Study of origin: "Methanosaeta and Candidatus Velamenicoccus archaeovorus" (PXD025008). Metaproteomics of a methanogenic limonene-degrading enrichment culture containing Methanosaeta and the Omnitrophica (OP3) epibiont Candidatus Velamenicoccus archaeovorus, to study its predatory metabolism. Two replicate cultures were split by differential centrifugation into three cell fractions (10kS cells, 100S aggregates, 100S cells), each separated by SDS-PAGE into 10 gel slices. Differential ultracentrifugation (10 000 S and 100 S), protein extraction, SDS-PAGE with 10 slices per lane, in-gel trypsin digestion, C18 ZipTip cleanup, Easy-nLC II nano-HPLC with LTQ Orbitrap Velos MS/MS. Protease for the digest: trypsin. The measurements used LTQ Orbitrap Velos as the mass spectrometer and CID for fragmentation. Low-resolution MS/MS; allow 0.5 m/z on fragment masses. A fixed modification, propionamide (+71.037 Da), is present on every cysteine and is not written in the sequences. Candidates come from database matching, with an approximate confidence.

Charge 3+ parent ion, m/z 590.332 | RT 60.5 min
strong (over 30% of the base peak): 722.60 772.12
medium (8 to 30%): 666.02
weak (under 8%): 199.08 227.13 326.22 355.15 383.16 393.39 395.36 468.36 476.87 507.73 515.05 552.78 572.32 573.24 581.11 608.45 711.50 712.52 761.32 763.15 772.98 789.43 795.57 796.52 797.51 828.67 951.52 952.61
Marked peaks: 393.39 [y6++], 608.45 [y10++], 666.02 [y11++ +D], 722.60 [y12++ +I], 772.12 [y13++ +V], 515.05 [y13+++], 828.67 [y14++ +L], 227.13 [b2 +IL], 326.22 [b3 +V], 199.08 [a2]
Call: ILVIDDEADIREIVR (confidence 0.99)
Elemental formula: C77H133N21O26
Share of listed intensity explained: 79%
Residues whose order the peaks leave open: D6-D9, I10-R15